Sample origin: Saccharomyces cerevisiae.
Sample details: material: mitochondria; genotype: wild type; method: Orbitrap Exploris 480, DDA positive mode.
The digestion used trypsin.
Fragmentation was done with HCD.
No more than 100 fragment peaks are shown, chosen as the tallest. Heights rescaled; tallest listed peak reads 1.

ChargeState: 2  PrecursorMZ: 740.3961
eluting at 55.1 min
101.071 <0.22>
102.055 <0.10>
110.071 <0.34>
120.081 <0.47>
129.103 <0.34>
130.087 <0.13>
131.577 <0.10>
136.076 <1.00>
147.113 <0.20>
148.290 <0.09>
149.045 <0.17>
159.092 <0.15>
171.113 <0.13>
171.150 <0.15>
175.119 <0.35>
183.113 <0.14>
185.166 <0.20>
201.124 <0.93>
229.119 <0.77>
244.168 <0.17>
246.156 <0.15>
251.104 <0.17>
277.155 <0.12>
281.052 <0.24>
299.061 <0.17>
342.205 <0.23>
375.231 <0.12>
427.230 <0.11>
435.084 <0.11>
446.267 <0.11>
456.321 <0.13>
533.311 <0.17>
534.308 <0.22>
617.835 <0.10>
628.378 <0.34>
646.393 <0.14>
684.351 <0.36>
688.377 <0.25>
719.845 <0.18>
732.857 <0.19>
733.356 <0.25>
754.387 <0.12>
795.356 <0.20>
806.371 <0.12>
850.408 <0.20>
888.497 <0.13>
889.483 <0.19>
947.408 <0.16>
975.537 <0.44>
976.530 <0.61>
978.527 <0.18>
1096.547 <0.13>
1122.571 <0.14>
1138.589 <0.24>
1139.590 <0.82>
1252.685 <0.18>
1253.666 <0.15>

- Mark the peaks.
  * 101.071 = Q immonium
* 136.076 = Y immonium
* 175.119 = y1
* 201.124 = a2
* 229.119 = b2
* 246.156 = y2
* 342.205 = b3
* 446.267 = y4
* 533.311 = y5
* 617.835 = y11-NH3++
* 628.378 = y6-H2O
* 646.393 = y6
* 888.497 = y8
* 975.537 = y9
* 1138.589 = y10

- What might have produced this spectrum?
  DILYSNQISSLAR
Estimated confidence: secure, 99%
Close rivals: none close

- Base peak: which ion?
  m/z 136.076: Y immonium, the immonium ion of tyrosine.

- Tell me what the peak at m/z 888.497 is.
  What appears at m/z 888.497 is y8, namely the last 8 residues (NQISSLAR), charge 1+.

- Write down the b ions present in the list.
  b2 and b3.